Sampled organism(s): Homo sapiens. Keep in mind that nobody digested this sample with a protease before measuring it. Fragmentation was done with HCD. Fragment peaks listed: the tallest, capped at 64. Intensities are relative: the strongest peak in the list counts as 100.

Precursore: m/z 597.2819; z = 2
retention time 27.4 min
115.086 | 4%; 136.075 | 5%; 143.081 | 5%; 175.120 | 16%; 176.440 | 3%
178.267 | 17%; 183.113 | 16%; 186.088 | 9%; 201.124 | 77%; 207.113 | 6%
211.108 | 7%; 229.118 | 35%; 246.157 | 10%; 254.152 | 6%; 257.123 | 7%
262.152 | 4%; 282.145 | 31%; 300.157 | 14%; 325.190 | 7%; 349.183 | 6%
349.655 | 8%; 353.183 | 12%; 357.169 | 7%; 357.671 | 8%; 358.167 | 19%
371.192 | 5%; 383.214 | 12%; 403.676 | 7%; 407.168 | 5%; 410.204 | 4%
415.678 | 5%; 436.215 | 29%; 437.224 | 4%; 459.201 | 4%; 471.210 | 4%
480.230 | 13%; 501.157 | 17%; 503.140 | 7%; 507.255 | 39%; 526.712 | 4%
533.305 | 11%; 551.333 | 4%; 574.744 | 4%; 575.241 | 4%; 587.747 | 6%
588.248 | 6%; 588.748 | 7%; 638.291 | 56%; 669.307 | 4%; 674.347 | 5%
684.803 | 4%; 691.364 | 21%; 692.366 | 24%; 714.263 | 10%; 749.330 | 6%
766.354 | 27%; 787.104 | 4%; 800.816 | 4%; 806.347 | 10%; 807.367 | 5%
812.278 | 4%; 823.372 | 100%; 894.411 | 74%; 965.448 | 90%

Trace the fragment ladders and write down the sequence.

Precursor m/z = 597.2819, charge = 2+, neutral mass = 1192.549 Da.

The y ladder begins at 19.018 (water plus a proton) and is read from the C-terminus:
y1 175.120: +156.102 = R
y2 262.152: +87.032 = S
y3 349.183: +87.031 = S
y4 436.215: +87.032 = S
y5 507.255: +71.040 = A
y6 638.291: +131.036 = M
y7 766.354: +128.063 = Q
y8 823.372: +57.018 = G
y9 894.411: +71.039 = A
y10 965.448: +71.037 = A
Going from the last y ion to the whole peptide (MH+): 228.11 = a gap, perhaps D + L/I, or E + V, or M + P

For the b series, read from the N-terminus and start from a proton (1.007):
b2 229.118: +228.111 = a gap, perhaps D + L/I, or E + V, or M + P
b3 300.157: +71.039 = A
b4 371.192: +71.035 = A

Result: <gap 228.111>AAGQMASSSR, incomplete where a mass is shown.

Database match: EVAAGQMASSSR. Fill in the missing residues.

EV accounts for the 228.111 gap (calc. 228.111).
The whole peptide comes to 1192.551 Da, against 1192.549 measured.

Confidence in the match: very high
Fragment ions:
115.086,internal AA-CO
143.081,internal AA
175.120,y1
186.088,internal GQ
201.124,a2
211.108,b2-H2O
229.118,b2
257.123,internal AGQ
262.152,y2
282.145,b3-H2O
300.157,b3
349.183,y3
353.183,b4-H2O
371.192,b4
403.676,y8-NH3²⁺
410.204,b5-H2O
436.215,y4
507.255,y5
638.291,y6
669.307,b7-H2O
749.330,y7-NH3
766.354,y7
806.347,y8-NH3
823.372,y8
894.411,y9
965.448,y10